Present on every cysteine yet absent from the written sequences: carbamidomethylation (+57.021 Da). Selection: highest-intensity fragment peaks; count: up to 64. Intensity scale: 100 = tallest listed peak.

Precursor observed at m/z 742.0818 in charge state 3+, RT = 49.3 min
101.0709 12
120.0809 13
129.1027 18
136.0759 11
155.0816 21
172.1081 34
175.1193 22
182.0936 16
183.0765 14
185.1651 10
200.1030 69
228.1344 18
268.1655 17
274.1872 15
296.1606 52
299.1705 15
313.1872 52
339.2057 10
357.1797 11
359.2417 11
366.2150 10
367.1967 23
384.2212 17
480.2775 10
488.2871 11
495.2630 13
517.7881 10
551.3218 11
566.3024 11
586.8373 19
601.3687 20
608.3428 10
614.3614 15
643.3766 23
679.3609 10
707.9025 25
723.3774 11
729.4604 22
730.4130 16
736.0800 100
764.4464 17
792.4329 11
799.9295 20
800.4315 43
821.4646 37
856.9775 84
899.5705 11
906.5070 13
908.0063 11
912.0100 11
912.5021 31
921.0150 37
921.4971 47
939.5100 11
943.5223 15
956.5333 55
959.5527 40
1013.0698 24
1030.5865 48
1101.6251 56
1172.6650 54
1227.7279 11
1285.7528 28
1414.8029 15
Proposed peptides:
1. QALAQANLELAAATEKLEAIR	almost certain, 99%
Molecular formula: C96H166N28O32
Theoretical neutral mass: 2223.2223 Da
Error: +0.6 ppm
Matched intensity: 80%
Bond coverage: 17 of 20
Measured neutral mass: 2223.224 Da
Order taken from the database: Q1-A2, T14-E15, A19-I20
What each peak is: 736.0800 (prec-H2O^3+), 856.9775 (y16^2+), 200.1030 (b2), 1101.6251 (y10), 956.5333 (y18^2+), 1172.6650 (y11), 313.1872 (b3), 296.1606 (b3-NH3), 1030.5865 (y9), 921.4971 (b9-H2O), 959.5527 (y8), 821.4646 (y15^2+), 921.0150 (y17^2+), 172.1081 (a2), 912.5021 (y17-NH3^2+), 1285.7528 (y12), 707.9025 (y13^2+), 1013.0698 (y19^2+), 643.3766 (y12^2+), 367.1967 (b4-NH3), 175.1193 (y1), 729.4604 (y6), 601.3687 (y5), 586.8373 (y11^2+), 228.1344 (internal NL), 384.2212 (b4), 764.4464 (y14^2+), 182.0936 (b2-H2O), 299.1705 (internal ANL), 1414.8029 (y13), 183.0765 (b2-NH3), 495.2630 (b5-NH3), 101.0709 (a1), 792.4329 (b8-H2O), 359.2417 (y3), 551.3218 (y10^2+), 912.0100 (y17-H2O^2+), 488.2871 (y4), 357.1797 (internal NLE), 566.3024 (b6-NH3), 366.2150 (b4-H2O), 679.3609 (b7-H2O), 480.2775 (y8^2+)

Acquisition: Experimental condition: run type: standard. Tandem mass spectra were obtained by HCD. Sample: chemically synthesised peptides.